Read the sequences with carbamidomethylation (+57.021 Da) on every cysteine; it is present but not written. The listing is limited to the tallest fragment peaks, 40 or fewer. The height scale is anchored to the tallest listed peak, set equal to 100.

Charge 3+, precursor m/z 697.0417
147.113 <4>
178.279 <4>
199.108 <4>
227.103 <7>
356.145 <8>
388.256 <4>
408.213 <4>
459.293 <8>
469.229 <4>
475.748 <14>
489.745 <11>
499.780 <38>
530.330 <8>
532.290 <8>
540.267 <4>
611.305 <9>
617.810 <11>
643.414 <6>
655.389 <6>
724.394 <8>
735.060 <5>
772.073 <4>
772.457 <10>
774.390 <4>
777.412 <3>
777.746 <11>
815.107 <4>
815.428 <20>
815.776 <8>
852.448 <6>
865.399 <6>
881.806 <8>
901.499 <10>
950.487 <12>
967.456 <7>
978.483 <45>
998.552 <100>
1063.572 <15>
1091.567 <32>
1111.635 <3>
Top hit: LNRTGLCYLPEELAALQK
Chance of being right: 99%
PTMs: only the fixed ones
Formula: C92H153N25O28S
Mass error: -0.2 ppm
Share of listed intensity explained: 73%
Bonds covered: 11 of 17
Precursor neutral mass: 2088.103 Da
Labelled peaks:
ion	m/z
y1	147.11
int(PE-CO)	199.11
int(PE)	227.10
int(PEE)	356.15
y3	388.26
b7(2+)	408.21
y4	459.29
int(LPEE)	469.23
b8(2+)	489.75
y9(2+)	499.78
y5	530.33
int(PEELA)	540.27
int(PEELAA)	611.31
y6	643.41
b6	655.39
y7	772.46
y8	901.50
a8	950.49
b8	978.48
y9	998.55
a9	1063.57
b9	1091.57
y10	1111.64

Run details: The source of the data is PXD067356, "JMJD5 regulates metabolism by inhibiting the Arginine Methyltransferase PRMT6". Organisms in this study: Homo sapiens and Mus musculus. The sample: genotype: JMJD5 catalytically dead mutant. The peptides come from proteins digested with trypsin. Recorded with HCD fragmentation (instrument: Orbitrap Fusion Lumos).